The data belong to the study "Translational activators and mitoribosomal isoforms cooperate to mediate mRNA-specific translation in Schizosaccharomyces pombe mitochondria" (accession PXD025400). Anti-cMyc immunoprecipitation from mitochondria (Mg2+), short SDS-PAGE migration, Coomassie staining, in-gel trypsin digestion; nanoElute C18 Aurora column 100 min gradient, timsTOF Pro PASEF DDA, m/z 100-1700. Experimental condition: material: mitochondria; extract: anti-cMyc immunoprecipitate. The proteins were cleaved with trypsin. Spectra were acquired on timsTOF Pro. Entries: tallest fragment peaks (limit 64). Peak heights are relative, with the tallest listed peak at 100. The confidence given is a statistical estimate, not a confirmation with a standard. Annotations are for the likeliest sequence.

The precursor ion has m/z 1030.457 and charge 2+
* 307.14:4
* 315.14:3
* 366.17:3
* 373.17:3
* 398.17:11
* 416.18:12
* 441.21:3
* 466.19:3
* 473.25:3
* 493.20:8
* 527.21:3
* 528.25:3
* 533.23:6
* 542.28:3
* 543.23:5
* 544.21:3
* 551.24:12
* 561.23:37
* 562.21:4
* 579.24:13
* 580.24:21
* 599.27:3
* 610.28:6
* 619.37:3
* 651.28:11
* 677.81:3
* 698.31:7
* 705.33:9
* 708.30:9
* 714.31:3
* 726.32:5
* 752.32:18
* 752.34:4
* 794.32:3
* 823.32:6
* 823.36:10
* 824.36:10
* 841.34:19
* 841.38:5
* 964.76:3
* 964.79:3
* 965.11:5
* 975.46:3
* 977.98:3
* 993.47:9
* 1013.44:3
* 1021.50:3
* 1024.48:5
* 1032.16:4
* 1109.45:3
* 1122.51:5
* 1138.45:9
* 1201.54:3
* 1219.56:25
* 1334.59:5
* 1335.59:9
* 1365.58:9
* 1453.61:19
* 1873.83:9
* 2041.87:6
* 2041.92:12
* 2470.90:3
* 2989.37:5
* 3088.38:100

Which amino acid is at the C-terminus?
Lysine [K].

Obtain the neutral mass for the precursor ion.
2058.899 Da, i.e. (m/z − 1.00728) × 2.

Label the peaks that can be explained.
398.17 b4-18; 416.18 b4; 493.20 y4; 527.21 internal TYFD; 551.24 a5; 561.23 b5-18; 562.21 b5-17; 579.24 b5; 580.24 y5; 610.28 y12^2+; 651.28 y6; 698.31 a6; 708.30 b6-18; 726.32 b6; 752.32 y7; 823.32 b7-18; 823.36 y8; 841.34 b7; 975.46 y10-18; 993.47 y10; 1122.51 y11; 1201.54 y12-18; 1219.56 y12; 1334.59 y13; 1335.59 y13 isotope; 1873.83 y17

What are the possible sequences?
GEQTYFDPEGIATASEGC[Carbamidomethyl]K [0.99]

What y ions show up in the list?
y4, y5, y6, y7, y8, y10, y11, y12, y13 and y17.

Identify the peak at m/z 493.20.
The ion observed at m/z 493.20 is y4. It represents the last 4 residues (EGCK), charge 1+.

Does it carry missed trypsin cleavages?
It has none.